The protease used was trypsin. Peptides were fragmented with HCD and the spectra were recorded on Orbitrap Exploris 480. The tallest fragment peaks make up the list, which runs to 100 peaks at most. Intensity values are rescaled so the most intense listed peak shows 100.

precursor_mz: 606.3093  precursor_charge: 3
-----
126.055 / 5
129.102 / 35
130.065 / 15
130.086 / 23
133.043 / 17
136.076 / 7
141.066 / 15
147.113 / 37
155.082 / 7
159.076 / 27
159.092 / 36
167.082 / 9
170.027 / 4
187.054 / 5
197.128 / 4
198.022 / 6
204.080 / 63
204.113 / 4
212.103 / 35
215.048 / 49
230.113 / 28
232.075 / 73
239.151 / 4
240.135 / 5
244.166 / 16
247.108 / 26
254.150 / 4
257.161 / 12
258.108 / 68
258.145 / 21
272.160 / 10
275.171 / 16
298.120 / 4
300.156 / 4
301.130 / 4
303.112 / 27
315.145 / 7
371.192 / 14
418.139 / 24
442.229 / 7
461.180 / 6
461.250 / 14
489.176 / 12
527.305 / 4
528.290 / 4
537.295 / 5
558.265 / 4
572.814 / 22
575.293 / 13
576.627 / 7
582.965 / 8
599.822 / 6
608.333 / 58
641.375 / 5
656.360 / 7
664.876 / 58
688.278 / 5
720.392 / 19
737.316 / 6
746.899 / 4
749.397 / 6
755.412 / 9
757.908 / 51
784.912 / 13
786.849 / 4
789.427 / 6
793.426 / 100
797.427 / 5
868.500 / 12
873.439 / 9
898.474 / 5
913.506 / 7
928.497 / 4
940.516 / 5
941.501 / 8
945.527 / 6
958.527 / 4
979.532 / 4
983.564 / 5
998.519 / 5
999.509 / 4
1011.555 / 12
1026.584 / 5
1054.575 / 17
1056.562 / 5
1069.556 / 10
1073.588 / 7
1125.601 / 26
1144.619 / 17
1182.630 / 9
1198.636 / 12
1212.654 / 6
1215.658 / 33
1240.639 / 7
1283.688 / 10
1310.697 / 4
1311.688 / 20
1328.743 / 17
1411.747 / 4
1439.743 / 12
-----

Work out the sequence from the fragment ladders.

For the precursor at m/z 606.3093 in charge state 3+, the neutral mass is 1815.906 Da.

y series | from C-terminus | start H2O + H+ (19.018):
y1 147.113: +128.095 = K
y2 275.171: +128.058 = Q
y3 461.250: +186.079 = W
y4 575.293: +114.043 = N
y6 789.427: +214.134 = possibly L/I + T (order not shown)
y7 945.527: +156.100 = R
y8 1073.588: +128.061 = Q
y9 1144.619: +71.031 = A
y10 1215.658: +71.039 = A
y11 1328.743: +113.085 = L/I
End of the y ladder to MH+: 488.17 = a stretch of undetermined residues

b series, N-terminal residue first, counted from a proton (1.007):
b2 232.075: +231.068 = possibly A + C(+57.02) (order not shown)
b3 303.112: +71.037 = A
b4 489.176: +186.064 = E(+57.02)

Reading, N- to C-terminus: [231.068 Da]AE(cam)LAAQR[214.134 Da]NWQK (unresolved stretches are given as masses). L stands for leucine or isoleucine, which have the same mass.

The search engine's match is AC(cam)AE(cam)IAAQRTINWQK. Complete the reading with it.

- AC(cam): calculated 231.068, observed 231.068
- TI: calculated 214.132, observed 214.134
The whole peptide comes to 1815.905 Da, against 1815.906 measured.

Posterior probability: 90%
Labelled peaks:
129.102  y1-H2O
130.086  y1-NH3
133.043  C(cam) immonium
147.113  y1
159.092  W immonium
204.080  a2
230.113  internal AE(cam)-CO
232.075  b2
257.161  y2-H2O
258.108  internal AE(cam)
258.145  y2-NH3
272.160  internal E(cam)I-CO
275.171  y2
300.156  internal E(cam)I
301.130  internal NW
303.112  b3
315.145  internal WQ
371.192  internal AE(cam)I
418.139  internal C(cam)AE(cam)
442.229  internal AE(cam)IA
461.180  a4
461.250  y3
489.176  b4
528.290  y8-H2O 2+
537.295  y8 2+
558.265  y4-NH3
572.814  y9 2+
575.293  y4
599.822  y10-NH3 2+
608.333  y10 2+
656.360  y11-NH3 2+
664.876  y11 2+
749.397  y12-NH3 2+
757.908  y12 2+
784.912  y13-NH3 2+
789.427  y6
793.426  y13 2+
873.439  y14 2+
928.497  y7-NH3
945.527  y7
1056.562  y8-NH3
1073.588  y8
1144.619  y9
1198.636  y10-NH3
1215.658  y10
1328.743  y11